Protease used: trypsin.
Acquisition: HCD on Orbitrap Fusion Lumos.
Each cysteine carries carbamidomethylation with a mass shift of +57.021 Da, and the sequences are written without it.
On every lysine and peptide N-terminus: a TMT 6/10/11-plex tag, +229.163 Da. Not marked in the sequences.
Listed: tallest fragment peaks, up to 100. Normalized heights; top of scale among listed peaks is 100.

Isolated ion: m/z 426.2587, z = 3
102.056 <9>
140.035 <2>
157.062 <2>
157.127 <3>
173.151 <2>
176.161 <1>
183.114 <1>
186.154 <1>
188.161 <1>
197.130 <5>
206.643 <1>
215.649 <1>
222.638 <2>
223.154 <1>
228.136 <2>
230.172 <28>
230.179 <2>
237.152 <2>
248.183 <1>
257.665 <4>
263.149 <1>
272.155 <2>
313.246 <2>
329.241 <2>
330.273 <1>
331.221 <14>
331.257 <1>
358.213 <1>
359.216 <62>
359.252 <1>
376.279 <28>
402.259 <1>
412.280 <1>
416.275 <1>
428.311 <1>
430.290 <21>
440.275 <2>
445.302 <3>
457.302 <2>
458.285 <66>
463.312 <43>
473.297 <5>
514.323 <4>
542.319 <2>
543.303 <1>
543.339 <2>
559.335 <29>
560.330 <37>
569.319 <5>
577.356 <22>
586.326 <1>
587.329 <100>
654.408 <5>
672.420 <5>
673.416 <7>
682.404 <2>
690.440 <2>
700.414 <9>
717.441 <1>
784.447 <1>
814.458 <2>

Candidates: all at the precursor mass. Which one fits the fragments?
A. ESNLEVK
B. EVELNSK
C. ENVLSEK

B: EVELNSK. How many b and y ions does each candidate match? 2 for A, 9 for B and 2 for C.

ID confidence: very strong, 98%
Peak annotations: 102.06 is imm(E); 223.15 is y2-H2O^2; 228.14 is LN internal; 230.17 is tag ion; 331.22 is a1; 359.22 is b1; 359.25 is y1-NH3; 376.28 is y1; 430.29 is a2; 440.28 is b2-H2O; 445.30 is y2-H2O; 458.29 is b2; 463.31 is y2; 559.34 is a3; 560.33 is y3-NH3; 569.32 is b3-H2O; 577.36 is y3; 587.33 is b3; 672.42 is a4; 673.42 is y4-NH3; 682.40 is b4-H2O; 690.44 is y4; 700.41 is b4; 814.46 is b5